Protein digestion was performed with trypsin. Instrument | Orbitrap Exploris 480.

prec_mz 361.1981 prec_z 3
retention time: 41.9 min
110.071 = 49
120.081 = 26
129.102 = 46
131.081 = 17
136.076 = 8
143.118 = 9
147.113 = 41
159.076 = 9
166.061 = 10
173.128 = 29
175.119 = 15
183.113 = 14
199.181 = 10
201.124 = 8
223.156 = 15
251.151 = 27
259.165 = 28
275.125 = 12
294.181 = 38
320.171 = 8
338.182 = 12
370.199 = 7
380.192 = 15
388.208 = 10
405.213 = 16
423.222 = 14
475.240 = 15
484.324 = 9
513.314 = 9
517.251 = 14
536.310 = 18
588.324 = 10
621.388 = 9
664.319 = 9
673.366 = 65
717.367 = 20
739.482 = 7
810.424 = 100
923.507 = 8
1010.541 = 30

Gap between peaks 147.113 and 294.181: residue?
The residue mass of phenylalanine (F) is 147.068, which matches the gap of 147.068.

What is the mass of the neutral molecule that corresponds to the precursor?
1080.572 Da, where the mass equals 3 times (m/z − 1.00728).

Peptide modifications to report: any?
No, nothing to report.

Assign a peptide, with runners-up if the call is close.
  ASLHHIEFK	confident

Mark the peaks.
ion	m/z
Imm-H	110.071
Imm-F	120.081
y1-H2O	129.102
a2	131.081
y1	147.113
b2	159.076
internal-SL-CO	173.128
internal-SL-H2O	183.113
internal-SL	201.124
internal-LH-CO	223.156
internal-LH	251.151
internal-HH	275.125
y2	294.181
internal-SLH-H2O	320.171
internal-SLH	338.182
internal-HIE	380.192
internal-LHH	388.208
y3-H2O	405.213
y3	423.222
internal-SLHH	475.240
internal-HHIE	517.251
y4	536.310
y5	673.366
y6	810.424
y7	923.507
y8	1010.541

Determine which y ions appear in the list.
y1, y2, y3, y4, y5, y6, y7 and y8.

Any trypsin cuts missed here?
It has none.

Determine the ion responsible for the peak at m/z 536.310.
Ion: y4. m/z: 536.310. Corresponds to the last 4 residues (IEFK), charge 1+.